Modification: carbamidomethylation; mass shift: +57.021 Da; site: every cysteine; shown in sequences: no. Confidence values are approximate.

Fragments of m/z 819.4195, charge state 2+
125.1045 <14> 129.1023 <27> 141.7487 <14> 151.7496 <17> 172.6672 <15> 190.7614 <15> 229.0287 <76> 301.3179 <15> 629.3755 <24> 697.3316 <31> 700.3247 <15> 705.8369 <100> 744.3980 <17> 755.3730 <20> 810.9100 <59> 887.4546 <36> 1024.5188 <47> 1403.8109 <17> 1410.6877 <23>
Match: KVSGNQHEELQNVR, 0.90
PTMs: none; Theoretical neutral mass: 1636.8281 Da; Intensity explained: 58%; Protein match: Atlastin-1 (ATL1, Q8WXF7); Species: Homo sapiens; Stretches of unproven order: S3-Q6, L10-R14
Explained peaks:
705.8369: y12(2+)
810.9100: prec-NH3(2+)
1024.5188: y8
887.4546: y7
697.3316: y12-NH3(2+)
629.3755: y5
1410.6877: y12
755.3730: y13(2+)

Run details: This one is from Homo sapiens. Recorded for this sample: material: frontal cortex; clinical group: Alzheimer's disease. enzyme=Lys-N. The instrument was Orbitrap Eclipse, and the fragmentation method was HCD.